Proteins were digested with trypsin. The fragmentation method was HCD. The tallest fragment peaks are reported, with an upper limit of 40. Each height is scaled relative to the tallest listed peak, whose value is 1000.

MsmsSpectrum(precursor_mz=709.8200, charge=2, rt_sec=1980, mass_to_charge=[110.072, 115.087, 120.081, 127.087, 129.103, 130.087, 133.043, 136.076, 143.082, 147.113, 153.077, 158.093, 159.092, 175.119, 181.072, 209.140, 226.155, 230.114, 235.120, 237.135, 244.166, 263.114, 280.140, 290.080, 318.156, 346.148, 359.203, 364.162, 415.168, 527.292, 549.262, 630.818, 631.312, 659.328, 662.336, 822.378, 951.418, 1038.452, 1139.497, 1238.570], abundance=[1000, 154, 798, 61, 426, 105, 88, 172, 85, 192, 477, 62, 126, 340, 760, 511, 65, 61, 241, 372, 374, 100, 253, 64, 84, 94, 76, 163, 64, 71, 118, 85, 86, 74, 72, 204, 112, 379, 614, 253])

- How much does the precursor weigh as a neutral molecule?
  Evaluating 2 × (m/z − 1.00728) gives 1417.625 Da.

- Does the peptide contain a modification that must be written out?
  Yes. Modification(s): carbamylation on the N-terminus and carbamidomethylation on C6.

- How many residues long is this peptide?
  It has 11 residues.

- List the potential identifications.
  1. [Carbamyl]-HVTSEC[Carbamidomethyl]LGWMR, probability 0.99

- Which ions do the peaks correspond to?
  110.072  H immonium
133.043  C(cam) immonium
153.077  a1+
158.093  y1-NH3+
159.092  W immonium
175.119  y1+
181.072  b1+
280.140  b2+
290.080  internal EC[Carbamidomethyl]
549.262  y4+
822.378  y6+
951.418  y7+
1038.452  y8+
1139.497  y9+
1238.570  y10+